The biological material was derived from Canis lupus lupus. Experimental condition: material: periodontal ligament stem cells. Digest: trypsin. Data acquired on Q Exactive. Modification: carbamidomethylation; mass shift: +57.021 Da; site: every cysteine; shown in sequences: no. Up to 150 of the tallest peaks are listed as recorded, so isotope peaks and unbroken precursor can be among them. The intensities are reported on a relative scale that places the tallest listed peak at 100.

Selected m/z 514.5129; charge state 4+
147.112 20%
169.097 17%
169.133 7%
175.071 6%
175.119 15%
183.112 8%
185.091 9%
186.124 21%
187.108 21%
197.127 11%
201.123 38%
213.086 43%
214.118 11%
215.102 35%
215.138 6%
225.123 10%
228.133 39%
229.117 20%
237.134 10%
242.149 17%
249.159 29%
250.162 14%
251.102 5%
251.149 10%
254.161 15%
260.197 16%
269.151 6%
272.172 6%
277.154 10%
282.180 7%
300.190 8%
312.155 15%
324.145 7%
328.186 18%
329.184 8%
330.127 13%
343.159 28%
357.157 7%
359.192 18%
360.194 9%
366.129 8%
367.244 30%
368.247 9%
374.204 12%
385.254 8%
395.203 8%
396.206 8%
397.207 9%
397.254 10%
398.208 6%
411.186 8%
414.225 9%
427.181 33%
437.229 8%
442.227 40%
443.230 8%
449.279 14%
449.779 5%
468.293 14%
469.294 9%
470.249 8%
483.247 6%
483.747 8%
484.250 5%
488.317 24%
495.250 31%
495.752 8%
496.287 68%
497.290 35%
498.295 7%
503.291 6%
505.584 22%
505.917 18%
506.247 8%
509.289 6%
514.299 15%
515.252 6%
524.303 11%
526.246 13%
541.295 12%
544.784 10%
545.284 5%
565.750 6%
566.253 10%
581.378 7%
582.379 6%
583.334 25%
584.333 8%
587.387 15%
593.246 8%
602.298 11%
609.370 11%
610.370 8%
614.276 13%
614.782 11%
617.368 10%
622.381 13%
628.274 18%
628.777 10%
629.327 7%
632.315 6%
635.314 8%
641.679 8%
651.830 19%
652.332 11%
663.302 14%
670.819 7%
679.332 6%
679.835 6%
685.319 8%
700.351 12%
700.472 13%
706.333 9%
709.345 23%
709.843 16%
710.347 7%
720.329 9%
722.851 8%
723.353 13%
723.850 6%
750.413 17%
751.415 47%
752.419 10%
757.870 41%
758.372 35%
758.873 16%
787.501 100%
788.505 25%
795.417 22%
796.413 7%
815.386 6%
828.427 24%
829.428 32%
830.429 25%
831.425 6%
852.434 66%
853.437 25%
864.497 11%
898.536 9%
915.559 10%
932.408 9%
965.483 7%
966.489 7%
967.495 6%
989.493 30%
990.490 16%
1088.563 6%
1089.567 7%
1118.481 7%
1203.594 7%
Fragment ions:
y1 147.112
a2 187.108
b2 215.102
y2 260.197
a3 300.190
int. VPD 312.155
b3 328.186
int. DVD 330.127
int. DIN 343.159
y3 397.254
int. PDVD 427.181
int. WHL 437.229
b4 442.227
b4 iso1 443.230
y8 2+ 495.250
y8 2+ iso1 495.752
y13 3+ 505.584
y13 3+ iso1 505.917
int. PDVDV 526.246
b5 541.295
y9 2+ 544.784
y9 2+ iso1 545.284
y4 583.334
y4 iso1 584.333
b11 2+ 602.298
y11 2+ 651.830
y11 2+ iso1 652.332
b13-NH3 2+ 670.819
b13 2+ 679.332
b13 2+ iso1 679.835
y12 2+ 709.345
y12 2+ iso1 709.843
y12 2+ iso2 710.347
y13 2+ 757.870
y13 2+ iso1 758.372
y13 2+ iso2 758.873
y6 795.417
y6 iso1 796.413
b8 852.434
b8 iso1 853.437
y8 989.493
y8 iso1 990.490
y9 1088.563
y9 iso1 1089.567
b11 1203.594
Candidate: VDINVPDVDVHGPDWHLK
Posterior probability: 0.99
Mods: none | Formula: C93H139N25O28 | Precursor error: +0.2 ppm | Cleavages seen: 16 of 17 | Neutral mass: 2054.022 Da | Residues the ladder does not order: V1-D2